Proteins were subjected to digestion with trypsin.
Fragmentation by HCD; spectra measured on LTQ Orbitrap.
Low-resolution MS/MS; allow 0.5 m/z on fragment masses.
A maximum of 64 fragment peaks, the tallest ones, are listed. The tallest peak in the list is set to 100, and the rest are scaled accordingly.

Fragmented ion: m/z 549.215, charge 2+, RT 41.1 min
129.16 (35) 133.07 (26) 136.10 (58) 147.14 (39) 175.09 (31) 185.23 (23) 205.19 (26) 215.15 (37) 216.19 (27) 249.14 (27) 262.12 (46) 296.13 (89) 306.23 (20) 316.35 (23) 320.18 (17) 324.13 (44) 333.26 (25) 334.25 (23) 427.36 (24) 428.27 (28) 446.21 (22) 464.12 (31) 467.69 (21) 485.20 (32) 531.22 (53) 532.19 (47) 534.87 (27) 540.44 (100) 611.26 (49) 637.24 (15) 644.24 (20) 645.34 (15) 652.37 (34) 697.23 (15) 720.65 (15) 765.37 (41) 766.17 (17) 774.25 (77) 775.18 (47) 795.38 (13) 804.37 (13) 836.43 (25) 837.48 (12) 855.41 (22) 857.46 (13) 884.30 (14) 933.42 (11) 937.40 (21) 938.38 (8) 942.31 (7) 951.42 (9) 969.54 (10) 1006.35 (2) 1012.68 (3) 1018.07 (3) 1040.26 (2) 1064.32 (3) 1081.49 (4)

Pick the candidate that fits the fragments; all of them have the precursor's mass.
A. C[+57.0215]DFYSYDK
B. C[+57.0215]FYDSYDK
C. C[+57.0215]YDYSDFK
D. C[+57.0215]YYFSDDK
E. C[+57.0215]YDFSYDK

D, that is, C[+57.0215]YYFSDDK.

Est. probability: 0.99
Peak assignments: {"y1": 147.14, "y2": 262.12, "y4": 464.12, "y5": 611.26, "y6": 774.25, "y7": 937.40, "b2": 324.13, "b6": 836.43, "b7": 951.42, "y1-H2O": 129.16, "y4-H2O": 446.21, "a1": 133.07, "a2": 296.13, "y5(2+) or b2-H2O": 306.23, "p-H2O(2+)": 540.44, "imm Y": 136.10, "y6 iso1": 775.18, "b6 iso1": 837.48, "y7 iso1": 938.38}